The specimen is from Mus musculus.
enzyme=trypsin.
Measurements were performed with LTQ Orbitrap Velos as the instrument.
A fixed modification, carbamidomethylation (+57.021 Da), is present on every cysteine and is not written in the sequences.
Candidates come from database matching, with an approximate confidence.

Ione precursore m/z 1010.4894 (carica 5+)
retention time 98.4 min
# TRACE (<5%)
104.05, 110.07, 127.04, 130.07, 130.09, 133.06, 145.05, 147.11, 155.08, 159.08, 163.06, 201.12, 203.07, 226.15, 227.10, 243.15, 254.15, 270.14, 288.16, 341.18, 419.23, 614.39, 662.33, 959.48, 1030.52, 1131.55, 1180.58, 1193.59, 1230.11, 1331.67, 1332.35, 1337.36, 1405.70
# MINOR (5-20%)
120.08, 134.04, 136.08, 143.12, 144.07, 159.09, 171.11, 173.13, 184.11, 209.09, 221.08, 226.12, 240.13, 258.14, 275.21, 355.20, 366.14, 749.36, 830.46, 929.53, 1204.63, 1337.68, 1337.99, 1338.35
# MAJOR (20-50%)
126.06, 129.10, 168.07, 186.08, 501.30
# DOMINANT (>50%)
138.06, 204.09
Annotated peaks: nothing assigned
First choice: no confident match